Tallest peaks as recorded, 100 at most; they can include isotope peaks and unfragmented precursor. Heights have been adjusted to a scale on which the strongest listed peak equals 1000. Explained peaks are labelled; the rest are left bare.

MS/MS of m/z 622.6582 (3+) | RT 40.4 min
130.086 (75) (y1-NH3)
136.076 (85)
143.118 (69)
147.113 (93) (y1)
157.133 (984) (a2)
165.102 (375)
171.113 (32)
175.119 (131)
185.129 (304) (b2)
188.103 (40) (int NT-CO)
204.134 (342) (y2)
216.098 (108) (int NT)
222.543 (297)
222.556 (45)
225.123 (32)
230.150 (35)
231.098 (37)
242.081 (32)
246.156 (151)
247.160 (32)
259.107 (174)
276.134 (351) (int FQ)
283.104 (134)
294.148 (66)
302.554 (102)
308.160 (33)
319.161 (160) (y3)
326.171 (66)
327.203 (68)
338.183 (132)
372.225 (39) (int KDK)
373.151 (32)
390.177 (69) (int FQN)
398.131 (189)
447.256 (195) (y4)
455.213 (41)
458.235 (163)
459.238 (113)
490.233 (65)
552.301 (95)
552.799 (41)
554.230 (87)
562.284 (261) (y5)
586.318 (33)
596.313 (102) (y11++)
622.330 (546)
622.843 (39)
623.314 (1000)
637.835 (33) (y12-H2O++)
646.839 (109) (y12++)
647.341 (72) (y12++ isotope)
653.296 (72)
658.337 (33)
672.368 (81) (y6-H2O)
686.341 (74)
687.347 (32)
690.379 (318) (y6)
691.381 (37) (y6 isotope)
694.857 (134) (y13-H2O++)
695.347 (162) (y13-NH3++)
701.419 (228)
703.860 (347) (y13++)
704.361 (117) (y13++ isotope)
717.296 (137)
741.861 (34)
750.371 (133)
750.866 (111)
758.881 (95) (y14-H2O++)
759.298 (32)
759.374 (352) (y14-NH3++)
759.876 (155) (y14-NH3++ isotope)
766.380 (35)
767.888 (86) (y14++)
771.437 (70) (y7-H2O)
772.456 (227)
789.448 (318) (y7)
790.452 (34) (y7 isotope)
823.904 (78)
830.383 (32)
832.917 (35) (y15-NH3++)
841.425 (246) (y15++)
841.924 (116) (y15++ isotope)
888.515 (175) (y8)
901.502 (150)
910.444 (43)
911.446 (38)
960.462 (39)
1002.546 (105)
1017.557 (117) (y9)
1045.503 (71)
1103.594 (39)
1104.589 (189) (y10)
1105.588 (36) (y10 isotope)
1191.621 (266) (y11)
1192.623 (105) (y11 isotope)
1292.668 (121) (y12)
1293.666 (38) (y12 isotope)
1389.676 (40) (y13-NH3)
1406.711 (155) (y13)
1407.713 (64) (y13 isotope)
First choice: AIFQNTSSEVVKDKDGK (99%)
PTMs: none
Calculated mass: 1864.9531 Da
Mass error: -0.2 ppm
Backbone bonds with an ion: 15 of 16
Protein: Calcium-transporting ATPase (KK1_015276, A0A151SYF5)
Location: 426-442
Organism: Cajanus cajan
Precursor neutral mass: 1864.953 Da
Residues the ladder does not order: A1-I2

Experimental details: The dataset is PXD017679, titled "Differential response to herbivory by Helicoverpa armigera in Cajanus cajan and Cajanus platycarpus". Biological source: Cajanus cajan. Sample details: material: leaf. Protease: trypsin. Instrument = Q Exactive HF.